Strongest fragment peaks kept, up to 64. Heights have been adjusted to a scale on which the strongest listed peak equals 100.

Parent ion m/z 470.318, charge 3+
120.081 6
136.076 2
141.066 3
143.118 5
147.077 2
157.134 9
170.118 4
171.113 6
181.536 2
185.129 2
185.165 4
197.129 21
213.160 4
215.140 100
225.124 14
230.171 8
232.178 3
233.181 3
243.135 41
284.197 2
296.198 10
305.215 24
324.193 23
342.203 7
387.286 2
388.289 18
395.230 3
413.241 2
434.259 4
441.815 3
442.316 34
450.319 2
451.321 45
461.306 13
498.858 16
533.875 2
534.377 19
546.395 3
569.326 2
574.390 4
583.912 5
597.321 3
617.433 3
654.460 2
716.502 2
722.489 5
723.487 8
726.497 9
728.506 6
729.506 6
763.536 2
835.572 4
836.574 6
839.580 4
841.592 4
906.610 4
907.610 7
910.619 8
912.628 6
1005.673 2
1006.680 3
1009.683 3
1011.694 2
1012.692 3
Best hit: ELVAIK[TMTpro]K[TMTpro], uncertain, 45%; alternatively EIVAIK[TMTpro]K[TMTpro], uncertain, 45%
I/L variants: identical fragment masses.
Observed mass: 1407.932 Da
Peak annotations, assuming the first: 215.14 [a2], 451.32 [y1], 243.14 [b2], 442.32 [y2(2+)], 305.22 [tag ion], 324.19 [b3-H2O], 534.38 [y4(2+)], 498.86 [y3(2+)], 225.12 [b2-H2O], 157.13 [internal-AI-CO], 342.20 [b3], 171.11 [internal-VA], 583.91 [y5(2+)], 143.12 [internal-VA-CO], 185.17 [internal-LV-CO], 213.16 [internal-LV], 617.43 [internal-AIK[TMTpro]], 395.23 [b4-H2O], 546.40 [internal-IK[TMTpro]], 413.24 [b4], 185.13 [internal-AI], 716.50 [internal-VAIK[TMTpro]], 284.20 [internal-LVA]

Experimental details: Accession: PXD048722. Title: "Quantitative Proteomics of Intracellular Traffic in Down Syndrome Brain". This sample is of Mus musculus origin. Conditions of this sample: strain: Ts65Dn x B6C3F1 offspring; material: cerebral cortex synaptic fraction; extract: Triton-insoluble synaptic fraction. The protease here was trypsin. Source instrument: Orbitrap Fusion.